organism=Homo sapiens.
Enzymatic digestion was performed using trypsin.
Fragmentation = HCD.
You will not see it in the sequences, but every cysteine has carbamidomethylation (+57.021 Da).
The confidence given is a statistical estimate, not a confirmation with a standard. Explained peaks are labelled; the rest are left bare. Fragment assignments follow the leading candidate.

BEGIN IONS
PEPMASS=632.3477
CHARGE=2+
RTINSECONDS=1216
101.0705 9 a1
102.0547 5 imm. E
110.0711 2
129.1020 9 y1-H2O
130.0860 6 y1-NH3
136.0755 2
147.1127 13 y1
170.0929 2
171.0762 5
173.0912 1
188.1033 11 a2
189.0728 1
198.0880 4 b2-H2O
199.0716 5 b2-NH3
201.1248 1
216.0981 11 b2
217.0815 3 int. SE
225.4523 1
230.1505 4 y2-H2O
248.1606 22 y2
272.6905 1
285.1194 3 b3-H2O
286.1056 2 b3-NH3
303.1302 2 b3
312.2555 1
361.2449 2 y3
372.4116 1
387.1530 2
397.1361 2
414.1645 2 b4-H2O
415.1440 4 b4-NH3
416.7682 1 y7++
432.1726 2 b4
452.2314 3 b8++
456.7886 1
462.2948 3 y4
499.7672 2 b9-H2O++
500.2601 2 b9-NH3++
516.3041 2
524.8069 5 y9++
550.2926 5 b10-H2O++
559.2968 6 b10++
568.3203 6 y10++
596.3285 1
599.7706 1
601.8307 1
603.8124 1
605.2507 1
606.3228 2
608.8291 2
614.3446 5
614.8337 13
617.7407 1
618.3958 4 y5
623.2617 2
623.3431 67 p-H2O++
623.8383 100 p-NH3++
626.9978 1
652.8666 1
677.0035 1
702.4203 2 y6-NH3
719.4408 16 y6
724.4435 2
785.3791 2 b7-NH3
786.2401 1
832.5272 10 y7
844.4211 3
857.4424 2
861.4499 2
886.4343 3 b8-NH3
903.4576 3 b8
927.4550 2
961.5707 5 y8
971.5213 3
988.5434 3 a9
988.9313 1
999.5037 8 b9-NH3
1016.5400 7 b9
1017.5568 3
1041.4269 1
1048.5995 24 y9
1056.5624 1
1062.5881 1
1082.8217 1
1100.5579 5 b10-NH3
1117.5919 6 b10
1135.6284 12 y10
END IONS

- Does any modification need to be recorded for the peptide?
  No, none.

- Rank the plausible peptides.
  {"QSSEITRTITK": "99%"}

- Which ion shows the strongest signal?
  Ion p-NH3++ is the peak at m/z 623.8383: the whole peptide after loss of ammonia.

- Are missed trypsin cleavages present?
  Count: 1. Location: after R7.

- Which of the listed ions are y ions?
  y1, y2, y3, y4, y5, y6, y7, y8, y9 and y10.

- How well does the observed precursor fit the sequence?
  The calculated m/z comes out at 632.3488, for an error of -1.7 ppm.